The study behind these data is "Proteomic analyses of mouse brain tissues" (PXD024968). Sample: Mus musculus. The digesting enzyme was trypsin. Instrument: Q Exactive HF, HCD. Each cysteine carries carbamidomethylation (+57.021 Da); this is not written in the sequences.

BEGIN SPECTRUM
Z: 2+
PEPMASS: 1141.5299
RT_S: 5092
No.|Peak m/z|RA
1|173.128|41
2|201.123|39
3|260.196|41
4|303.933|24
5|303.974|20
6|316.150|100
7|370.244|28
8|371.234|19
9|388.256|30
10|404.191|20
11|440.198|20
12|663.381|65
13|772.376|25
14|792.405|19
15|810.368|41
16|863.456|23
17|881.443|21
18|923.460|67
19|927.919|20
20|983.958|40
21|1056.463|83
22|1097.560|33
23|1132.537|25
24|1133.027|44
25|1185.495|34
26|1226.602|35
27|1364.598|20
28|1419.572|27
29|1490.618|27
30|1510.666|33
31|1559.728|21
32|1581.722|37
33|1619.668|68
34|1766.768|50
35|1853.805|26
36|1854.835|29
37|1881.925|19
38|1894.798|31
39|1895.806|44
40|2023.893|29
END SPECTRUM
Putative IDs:
1) SLDLSGQAFDEAYAEFQQLK + a sodium ion in place of a proton (+21.982 Da) (site open) - 90%
From protein: Myomesin 2 (Myom2, Q14BI5)
Residues: 1315-1334
Protein's organism: Mus musculus
Assignments: a2 = 173.128, b2 = 201.123, y2 = 260.196, b3 = 316.150, y3-H2O = 370.244, y3-NH3 = 371.234, y3 = 388.256, FQQ internal = 404.191, y5 = 663.381, b8 = 772.376, y7 = 863.456, y17++ = 983.958, b10 = 1056.463, y9 = 1097.560, parent-H2O++ = 1132.537, parent-NH3++ = 1133.027, b11 = 1185.495, y10 = 1226.602, b14 = 1490.618, y12 = 1510.666, y13 = 1581.722, b15 = 1619.668, b16 = 1766.768, y16 = 1853.805, b17 = 1894.798, b17 isotope = 1895.806